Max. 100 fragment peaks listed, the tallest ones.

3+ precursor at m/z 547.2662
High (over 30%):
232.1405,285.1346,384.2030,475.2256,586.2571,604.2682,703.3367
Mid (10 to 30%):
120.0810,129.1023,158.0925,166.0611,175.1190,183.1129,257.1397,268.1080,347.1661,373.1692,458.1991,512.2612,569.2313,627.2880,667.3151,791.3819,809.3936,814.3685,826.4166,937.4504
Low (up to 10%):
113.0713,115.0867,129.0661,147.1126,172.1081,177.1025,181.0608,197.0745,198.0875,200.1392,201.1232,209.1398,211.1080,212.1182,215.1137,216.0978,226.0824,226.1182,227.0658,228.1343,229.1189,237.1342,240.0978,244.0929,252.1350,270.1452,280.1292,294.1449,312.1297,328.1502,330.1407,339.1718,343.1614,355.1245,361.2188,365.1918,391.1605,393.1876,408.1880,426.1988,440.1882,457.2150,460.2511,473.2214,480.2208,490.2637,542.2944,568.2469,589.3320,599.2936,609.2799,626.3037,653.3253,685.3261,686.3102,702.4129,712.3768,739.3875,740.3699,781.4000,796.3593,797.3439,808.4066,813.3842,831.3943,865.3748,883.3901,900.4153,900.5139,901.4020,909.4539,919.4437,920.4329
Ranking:
1) FHVQNLSQ(-17.03)VEQDGR - 0.70
Precursor neutral mass: 1638.777 Da
Annotation: y2 232.1405 | y5 604.2682 | b2 285.1346 | y5-H2O 586.2571 | y6 703.3367 | b3 384.2030 | y4 475.2256 | y7 814.3685 | y4-NH3 458.1991 | b8 937.4504 | Q(-17.03)V-CO internal 183.1129 | b7-NH3 809.3936 | y3 347.1661 | y1 175.1190 | a2 257.1397 | immonium F 120.0810 | y1-NH3 158.0925 | b4 512.2612 | b7 826.4166 | y4-H2O 457.2150 | LS internal 201.1232 | VQ internal 228.1343 | b8-H2O 919.4437 | b5 626.3037 | y8-H2O 883.3901 | y7-H2O 796.3593 | b7-H2O 808.4066 | HV internal 237.1342 | y6-H2O 685.3261 | y6-NH3 686.3102 | HVQ internal 365.1918 | VE internal 229.1189 | Q(-17.03)V internal 211.1080 | y3-NH3 330.1407 | y7-NH3 797.3439 | VQ-CO internal 200.1392 | HV-CO internal 209.1398 | b8-NH3 920.4329 | QD-CO internal 216.0978 | b5-NH3 609.2799 | y2-NH3 215.1137 | y8 901.4020 | QD internal 244.0929 | NLSQ(-17.03) internal 426.1988 | b6 739.3875 | a8 909.4539

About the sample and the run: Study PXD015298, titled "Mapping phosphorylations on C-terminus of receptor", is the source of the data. In-gel trypsin digestion of the receptor–arrestin complex; peptides analysed on a Q Exactive HF in positive mode by DDA and by PRM targeting two C-terminal peptides in unphosphorylated and 1–4 phosphorylated forms. The peptides result from digestion with trypsin. MS instrument: Q Exactive HF. The peak lists were processed by MaxQuant, which moves fragments of known charge to their 1+ m/z.